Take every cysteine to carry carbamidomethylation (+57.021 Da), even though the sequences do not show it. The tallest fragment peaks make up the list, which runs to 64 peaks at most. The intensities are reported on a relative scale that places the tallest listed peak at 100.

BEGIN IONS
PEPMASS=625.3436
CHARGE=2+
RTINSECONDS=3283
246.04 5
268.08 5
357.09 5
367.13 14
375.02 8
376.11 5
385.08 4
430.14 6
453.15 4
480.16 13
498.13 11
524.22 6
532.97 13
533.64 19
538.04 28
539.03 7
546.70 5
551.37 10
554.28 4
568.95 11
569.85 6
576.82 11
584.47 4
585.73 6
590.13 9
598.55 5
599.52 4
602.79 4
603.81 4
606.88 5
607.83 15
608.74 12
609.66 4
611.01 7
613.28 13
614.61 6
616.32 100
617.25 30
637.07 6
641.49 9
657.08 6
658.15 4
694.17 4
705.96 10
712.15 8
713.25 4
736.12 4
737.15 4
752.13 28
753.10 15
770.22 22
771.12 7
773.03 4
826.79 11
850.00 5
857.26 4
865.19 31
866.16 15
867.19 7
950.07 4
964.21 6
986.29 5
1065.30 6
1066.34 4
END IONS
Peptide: LATVLDVYEAR
Confidence: confident
Modified residues: none; Formula: C56H92N14O18; Precursor mass error: +1.0 ppm; Bonds covered: 8 of 10; Measured neutral mass: 1248.673 Da
Identified fragments:
246.04 → y2
268.08 → b3-H2O
367.13 → b4-H2O
375.02 → y3
385.08 → b4
480.16 → b5-H2O
498.13 → b5
533.64 → y9++
538.04 → y4
539.03 → y4 isotope
568.95 → y10++
613.28 → b6
616.32 → parent-H2O++
637.07 → y5
694.17 → b7-H2O
712.15 → b7
713.25 → b7 isotope
752.13 → y6
753.10 → y6 isotope
857.26 → b8-H2O
865.19 → y7
866.16 → y7 isotope
986.29 → b9-H2O
1065.30 → y9
1066.34 → y9 isotope

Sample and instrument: Proteolytic enzyme: trypsin. MS/MS fragmentation: CID. The fragment scans are low resolution (about ±0.5 m/z).